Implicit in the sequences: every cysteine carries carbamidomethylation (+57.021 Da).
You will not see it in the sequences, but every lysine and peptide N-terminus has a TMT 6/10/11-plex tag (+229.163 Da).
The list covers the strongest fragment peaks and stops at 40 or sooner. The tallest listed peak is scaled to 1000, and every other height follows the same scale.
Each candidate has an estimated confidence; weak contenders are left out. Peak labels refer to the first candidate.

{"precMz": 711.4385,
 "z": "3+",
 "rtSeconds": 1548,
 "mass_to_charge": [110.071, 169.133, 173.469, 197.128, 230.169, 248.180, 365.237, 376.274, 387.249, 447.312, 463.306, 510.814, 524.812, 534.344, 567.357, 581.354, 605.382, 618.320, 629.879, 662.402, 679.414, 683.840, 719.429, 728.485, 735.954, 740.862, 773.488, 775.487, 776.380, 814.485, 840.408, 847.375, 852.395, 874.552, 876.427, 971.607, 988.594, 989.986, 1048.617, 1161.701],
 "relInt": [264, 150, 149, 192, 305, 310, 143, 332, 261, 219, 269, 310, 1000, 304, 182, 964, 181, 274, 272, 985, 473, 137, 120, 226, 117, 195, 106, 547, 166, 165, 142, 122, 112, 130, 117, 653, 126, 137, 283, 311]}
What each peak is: 376.274: y(1) +K, 463.306: y(2) +S, 534.344: y(3) +A, 605.382: y(4) +A, 662.402: y(5) +G, 775.487: y(6) +I, 874.552: y(7) +V, 971.607: y(8) +P, 773.488: b(3) +KAD, 387.249: b(3)(2+), 1048.617: b(5) +FQ, 524.812: b(5)(2+), 1161.701: b(6) +L, 581.354: b(6)(2+), 629.879: b(7)(2+) +P, 679.414: b(8)(2+) +V, 735.954: b(9)(2+) +I, 169.133: internal-PV-CO, 197.128: internal-PV, 230.169: cleaved tag
ID: KADFQLPVIGAASK
Conf.: almost certain, 99%
Chemical formula: C90[13C]12H169N20[15N]3O25
Bonds covered: 10 of 13
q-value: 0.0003
Source protein: Hydrolase-like protein (CTHT_0049390, G0SB94)
Position in protein: 481-494
Species: Chaetomium thermophilum
Stretches of unproven order: K1-D3, F4-Q5

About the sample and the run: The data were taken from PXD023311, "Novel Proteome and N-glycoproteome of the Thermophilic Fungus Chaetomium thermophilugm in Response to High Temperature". Sample from Thermochaetoides thermophila. Conditions of this sample: strain: CGMCC 3.17990; material: mycelium; medium: CCM medium; time: 3 days growth; temperature: 30, 50 and 55 °C mixed in one TMT set; fraction: 7. Proteins were proteolysed with trypsin. The fragmentation method was HCD, and the measurements were made on Q Exactive Plus.